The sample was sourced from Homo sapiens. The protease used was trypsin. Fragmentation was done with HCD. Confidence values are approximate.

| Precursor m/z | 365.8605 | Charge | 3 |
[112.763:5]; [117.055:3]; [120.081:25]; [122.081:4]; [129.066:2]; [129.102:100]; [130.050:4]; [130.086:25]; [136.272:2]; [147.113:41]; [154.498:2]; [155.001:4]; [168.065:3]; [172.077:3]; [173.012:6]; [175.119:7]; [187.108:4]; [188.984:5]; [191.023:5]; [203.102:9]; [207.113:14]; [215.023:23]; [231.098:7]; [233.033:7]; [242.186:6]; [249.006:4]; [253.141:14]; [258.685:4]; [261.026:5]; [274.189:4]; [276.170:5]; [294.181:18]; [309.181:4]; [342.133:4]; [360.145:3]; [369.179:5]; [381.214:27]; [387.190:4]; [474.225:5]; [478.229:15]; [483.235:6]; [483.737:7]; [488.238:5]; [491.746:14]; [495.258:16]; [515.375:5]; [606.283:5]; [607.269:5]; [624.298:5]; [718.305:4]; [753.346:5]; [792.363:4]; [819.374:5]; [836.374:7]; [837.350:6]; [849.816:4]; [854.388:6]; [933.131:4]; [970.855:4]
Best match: LKTEENSFK (prob. 0.99)
Modified residues: none
Calculated mass: 1094.5608 Da
Matched intensity: 64%
Bonds covered: 8 of 8
Precursor neutral mass: 1094.560 Da
Residues whose order the peaks leave open: none
Ion assignments: 120.08 (F immonium); 129.10 (y1-H2O); 130.09 (y1-NH3); 147.11 (y1); 203.10 (internal TE-CO); 231.10 (internal TE); 242.19 (b2); 276.17 (y2-H2O); 294.18 (y2); 381.21 (y3); 478.23 (y4-NH3); 483.24 (y8-NH3^2+); 483.74 (y8-NH3^2+ iso1); 488.24 (internal KTEE); 491.75 (y8^2+); 495.26 (y4); 606.28 (y5-H2O); 607.27 (y5-NH3); 624.30 (y5); 753.35 (y6); 836.37 (y7-H2O); 854.39 (y7)